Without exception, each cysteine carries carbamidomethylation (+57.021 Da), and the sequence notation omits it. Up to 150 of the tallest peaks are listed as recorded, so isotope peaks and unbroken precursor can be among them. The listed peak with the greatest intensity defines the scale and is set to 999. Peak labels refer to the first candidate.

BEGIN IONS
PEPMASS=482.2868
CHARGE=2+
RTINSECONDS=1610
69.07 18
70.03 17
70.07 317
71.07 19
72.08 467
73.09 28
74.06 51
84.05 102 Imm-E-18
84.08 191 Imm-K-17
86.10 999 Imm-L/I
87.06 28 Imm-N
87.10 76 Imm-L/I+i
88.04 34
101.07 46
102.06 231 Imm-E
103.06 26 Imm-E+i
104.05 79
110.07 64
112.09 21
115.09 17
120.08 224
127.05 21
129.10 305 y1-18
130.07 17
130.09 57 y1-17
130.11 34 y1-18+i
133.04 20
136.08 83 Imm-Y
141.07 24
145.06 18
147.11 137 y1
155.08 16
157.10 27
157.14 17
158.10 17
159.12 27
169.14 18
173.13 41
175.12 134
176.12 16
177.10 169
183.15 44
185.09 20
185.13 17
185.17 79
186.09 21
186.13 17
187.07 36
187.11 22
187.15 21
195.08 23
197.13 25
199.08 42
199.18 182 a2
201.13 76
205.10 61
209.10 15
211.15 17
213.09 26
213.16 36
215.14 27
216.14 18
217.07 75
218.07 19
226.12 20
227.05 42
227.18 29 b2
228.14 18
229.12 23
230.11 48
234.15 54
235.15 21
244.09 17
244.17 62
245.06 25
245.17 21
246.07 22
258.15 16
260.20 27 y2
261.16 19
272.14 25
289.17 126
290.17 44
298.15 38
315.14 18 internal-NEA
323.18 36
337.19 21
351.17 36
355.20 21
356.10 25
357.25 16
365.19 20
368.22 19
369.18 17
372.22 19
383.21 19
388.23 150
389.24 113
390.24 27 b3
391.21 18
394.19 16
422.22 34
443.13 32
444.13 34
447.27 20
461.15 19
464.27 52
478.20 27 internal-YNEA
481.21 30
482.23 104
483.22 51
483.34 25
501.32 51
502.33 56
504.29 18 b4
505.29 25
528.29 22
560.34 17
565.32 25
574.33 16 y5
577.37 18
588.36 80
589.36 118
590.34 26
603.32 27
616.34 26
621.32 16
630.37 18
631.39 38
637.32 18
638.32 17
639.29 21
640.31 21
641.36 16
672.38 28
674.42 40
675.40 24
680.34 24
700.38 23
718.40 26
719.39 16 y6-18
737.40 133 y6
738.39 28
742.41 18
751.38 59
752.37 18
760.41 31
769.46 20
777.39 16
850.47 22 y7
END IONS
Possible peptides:
* LIYNEALK - 50%

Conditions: Origin (species): Homo sapiens. Experimental condition: strain: HK-2; material: cells; treatment: sodium oxalate. Peptides were generated by digestion with trypsin. Recorded with HCD fragmentation (instrument: Q Exactive).